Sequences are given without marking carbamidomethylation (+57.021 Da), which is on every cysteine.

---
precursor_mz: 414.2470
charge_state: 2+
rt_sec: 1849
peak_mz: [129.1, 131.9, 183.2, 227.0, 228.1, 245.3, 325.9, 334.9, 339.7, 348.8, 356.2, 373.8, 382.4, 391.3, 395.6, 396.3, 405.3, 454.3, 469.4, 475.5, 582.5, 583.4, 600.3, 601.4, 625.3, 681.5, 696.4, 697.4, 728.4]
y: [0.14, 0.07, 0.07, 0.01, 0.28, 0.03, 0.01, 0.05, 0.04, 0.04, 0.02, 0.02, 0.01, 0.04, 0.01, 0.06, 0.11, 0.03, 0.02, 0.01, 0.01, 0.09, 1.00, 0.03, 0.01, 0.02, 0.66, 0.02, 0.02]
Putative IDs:
- VKPEEIL | 0.99
Modifications: none
Formula: C38H66N8O12
Error: -0.7 ppm
Intensity explained: 78%
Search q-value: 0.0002
Residues the ladder does not order: V1-K2, P3-E4
Ion assignments:
| m/z | ion |
|---|---|
| 228.1 | b2 |
| 245.3 | y2 |
| 348.8 | b6++ |
| 405.3 | prec-H2O++ |
| 454.3 | b4 |
| 583.4 | b5 |
| 600.3 | y5 |
| 601.4 | y5 isotope |
| 696.4 | b6 |
| 697.4 | b6 isotope |

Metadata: The biological source of the sample is Verticillium longisporum. Sample details: strain: Vl43; material: culture supernatant (exoproteome); medium: simulated xylem medium; time: 4 days in test medium after 4 days pre-culture. The proteins had been digested by trypsin. The measurements used LTQ Orbitrap Velos as the mass spectrometer and CID for fragmentation. The fragment scans are low resolution (about ±0.5 m/z).